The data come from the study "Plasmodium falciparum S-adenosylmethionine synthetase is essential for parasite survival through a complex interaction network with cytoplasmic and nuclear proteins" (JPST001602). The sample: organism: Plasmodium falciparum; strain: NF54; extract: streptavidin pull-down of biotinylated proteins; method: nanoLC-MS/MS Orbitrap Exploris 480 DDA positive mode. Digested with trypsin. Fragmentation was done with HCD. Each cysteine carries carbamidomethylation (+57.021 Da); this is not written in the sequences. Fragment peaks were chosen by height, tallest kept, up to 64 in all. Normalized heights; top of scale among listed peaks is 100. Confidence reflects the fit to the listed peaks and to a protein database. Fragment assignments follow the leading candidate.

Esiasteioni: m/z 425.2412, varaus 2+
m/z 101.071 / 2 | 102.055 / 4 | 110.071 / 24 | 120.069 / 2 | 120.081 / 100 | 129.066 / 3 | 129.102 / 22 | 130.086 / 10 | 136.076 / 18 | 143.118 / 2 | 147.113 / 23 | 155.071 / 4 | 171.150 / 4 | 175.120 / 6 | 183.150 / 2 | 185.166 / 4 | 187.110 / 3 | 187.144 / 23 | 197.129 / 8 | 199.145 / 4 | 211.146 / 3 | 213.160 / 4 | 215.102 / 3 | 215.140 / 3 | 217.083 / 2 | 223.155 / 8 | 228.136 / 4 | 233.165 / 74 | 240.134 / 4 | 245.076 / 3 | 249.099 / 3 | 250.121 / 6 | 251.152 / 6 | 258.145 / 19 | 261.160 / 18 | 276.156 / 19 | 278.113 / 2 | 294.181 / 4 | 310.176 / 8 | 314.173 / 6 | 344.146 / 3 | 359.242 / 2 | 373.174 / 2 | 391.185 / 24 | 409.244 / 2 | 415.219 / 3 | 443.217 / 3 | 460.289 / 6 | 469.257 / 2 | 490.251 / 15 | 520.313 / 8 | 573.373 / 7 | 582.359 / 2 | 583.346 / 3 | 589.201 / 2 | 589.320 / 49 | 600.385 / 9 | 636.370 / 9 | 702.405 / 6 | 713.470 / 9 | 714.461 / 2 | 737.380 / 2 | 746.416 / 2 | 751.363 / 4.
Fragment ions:
m/z 147.113: y1
m/z 276.156: y2
m/z 391.185: y3
m/z 490.251: y4
m/z 589.320: y5
m/z 702.405: y6
m/z 261.160: b2
m/z 129.102: y1-18
m/z 130.086: y1-17
m/z 258.145: y2-18
m/z 373.174: y3-18
m/z 233.165: a2
m/z 171.150: int(VV-28)
m/z 185.166: int(IV-28)
m/z 187.110: int(VD-28)
m/z 199.145: int(VV)
m/z 213.160: int(IV)
m/z 215.102: int(VD)
m/z 217.083: int(DE-28)
m/z 245.076: int(DE)
m/z 314.173: int(VVD)
m/z 344.146: int(VDE)
m/z 443.217: int(VVDE)
m/z 102.055: imm E
m/z 120.081: imm F
Best hit: FIVVDEK 99%
Chemical formula: C40H64N8O12; Calculated monoisotopic mass: 848.4644 Da; Matched intensity: 66%; Bond coverage: 6 of 6; Neutral mass: 848.468 Da; Residues whose order the peaks leave open: none